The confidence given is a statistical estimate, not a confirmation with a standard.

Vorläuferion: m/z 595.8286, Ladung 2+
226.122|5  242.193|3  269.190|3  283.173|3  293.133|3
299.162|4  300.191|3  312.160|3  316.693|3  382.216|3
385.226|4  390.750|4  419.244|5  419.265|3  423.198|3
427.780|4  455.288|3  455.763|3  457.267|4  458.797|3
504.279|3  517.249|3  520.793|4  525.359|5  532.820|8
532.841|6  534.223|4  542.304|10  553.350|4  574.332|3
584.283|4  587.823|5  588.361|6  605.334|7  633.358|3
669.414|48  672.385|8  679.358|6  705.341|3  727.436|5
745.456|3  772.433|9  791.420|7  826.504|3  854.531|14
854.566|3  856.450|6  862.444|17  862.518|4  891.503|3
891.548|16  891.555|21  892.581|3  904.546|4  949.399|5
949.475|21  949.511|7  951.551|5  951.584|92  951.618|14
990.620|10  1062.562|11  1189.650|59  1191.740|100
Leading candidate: KLSASAVDFPR
Assignment confidence: very likely, 90%
Modifications: none; Calculated monoisotopic mass: 1189.6455 Da; Intensity explained: 11%; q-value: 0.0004
Fragment assignments:
419.244	y3
791.420	y7
862.444	y8
949.475	y9
1062.562	y10
772.433	b8
517.249	y4-NH3

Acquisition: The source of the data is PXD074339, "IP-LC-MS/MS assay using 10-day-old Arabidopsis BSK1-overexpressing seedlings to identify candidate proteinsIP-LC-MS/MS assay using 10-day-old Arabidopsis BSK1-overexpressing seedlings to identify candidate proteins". The biological source of the sample is Arabidopsis thaliana. The sample: material: seedlings; time: 10 days; extract: anti-GFP immunoprecipitation. The digestion used trypsin. Instrument: timsTOF Pro; fragmentation: CID.